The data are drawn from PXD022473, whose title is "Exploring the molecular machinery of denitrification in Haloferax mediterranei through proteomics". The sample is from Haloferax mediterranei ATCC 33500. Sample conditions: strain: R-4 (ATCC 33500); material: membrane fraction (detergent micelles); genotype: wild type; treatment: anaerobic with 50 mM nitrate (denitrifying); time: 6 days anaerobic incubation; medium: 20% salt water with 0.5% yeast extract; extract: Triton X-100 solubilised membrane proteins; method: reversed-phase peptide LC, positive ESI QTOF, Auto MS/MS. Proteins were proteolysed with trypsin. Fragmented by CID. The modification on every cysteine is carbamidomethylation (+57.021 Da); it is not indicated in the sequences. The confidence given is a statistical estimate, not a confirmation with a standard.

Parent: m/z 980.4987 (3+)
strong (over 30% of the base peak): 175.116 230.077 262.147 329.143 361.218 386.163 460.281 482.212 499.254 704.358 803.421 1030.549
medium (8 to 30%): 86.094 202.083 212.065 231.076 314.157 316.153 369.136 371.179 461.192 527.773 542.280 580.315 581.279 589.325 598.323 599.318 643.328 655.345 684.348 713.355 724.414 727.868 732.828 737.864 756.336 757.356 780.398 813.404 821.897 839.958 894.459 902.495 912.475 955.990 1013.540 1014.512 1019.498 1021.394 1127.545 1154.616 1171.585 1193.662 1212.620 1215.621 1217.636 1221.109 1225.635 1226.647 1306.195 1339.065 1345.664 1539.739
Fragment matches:
  175.116 y1 +R
  262.147 y2 +S
  361.218 y3 +V
  460.281 y4 +V
  589.325 y5 +E
  704.358 y6 +D
  803.421 y7 +V
  902.495 y8 +V
  1030.549 y9 +Q
  1215.621 y11 +GQ
  1014.512 y18 2+
  1171.585 y22 2+
  1221.109 y23 2+ +V
  1306.195 y25 2+ +GI
  230.077 b2 +DN
  329.143 b3 +V
  386.163 b4 +G
  499.254 b5 +I
  598.323 b6 +V
  655.345 b7 +G
  813.404 b9 +GT
  912.475 b10 +V
  1154.616 b12 +LE
  1225.635 b13 +A
  1013.540 y9-NH3
  599.318 y11-H2O 2+
  727.868 y13-H2O 2+
  1212.620 y23-NH3 2+
  212.065 b2-H2O
  369.136 b4-NH3
  482.212 b5-NH3
  580.315 b6-H2O
  581.279 b6-NH3
  894.459 b10-H2O
  202.083 a2
  86.094 L/I immonium
  1226.647 b13 M+1
Proposed peptide: DNVGIVGGTVLEALEQEGQQVVDEVVSR
ID confidence: 99%
Elemental formula: C124H207N35O47
Calculated monoisotopic mass: 2938.4884 Da
Source protein: Universal stress protein (usp1, I3R429)
Organism: Haloferax mediterranei
Order taken from the database: D1-N2, G8-T9, L11-E12, L14-E17, G18-Q19